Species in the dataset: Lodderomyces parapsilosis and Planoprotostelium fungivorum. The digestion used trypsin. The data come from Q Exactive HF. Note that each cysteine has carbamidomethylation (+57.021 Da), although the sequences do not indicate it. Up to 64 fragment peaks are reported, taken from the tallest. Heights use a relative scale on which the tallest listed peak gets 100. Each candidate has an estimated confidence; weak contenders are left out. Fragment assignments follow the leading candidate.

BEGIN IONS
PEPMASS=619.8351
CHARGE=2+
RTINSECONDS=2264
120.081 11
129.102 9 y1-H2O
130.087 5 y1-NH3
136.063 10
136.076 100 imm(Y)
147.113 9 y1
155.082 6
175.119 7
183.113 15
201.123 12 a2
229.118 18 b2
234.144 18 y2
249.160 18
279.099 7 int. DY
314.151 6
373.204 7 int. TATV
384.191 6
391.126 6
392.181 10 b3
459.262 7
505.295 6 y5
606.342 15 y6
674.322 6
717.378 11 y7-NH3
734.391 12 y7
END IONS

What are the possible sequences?
LDYIQTATVSK [confident, 99%]

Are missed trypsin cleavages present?
No.

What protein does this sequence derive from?
Cyclophilin type peptidyl-prolyl cis-trans isomerase (PROFUN_12957, A0A2P6N5X4, Planoprotostelium fungivorum), residues 195 to 205; number of other genes with the same peptide: 1.

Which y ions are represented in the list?
y1, y2, y5, y6 and y7.

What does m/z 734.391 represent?
m/z 734.391: y7, the last 7 residues (QTATVSK), charge 1+.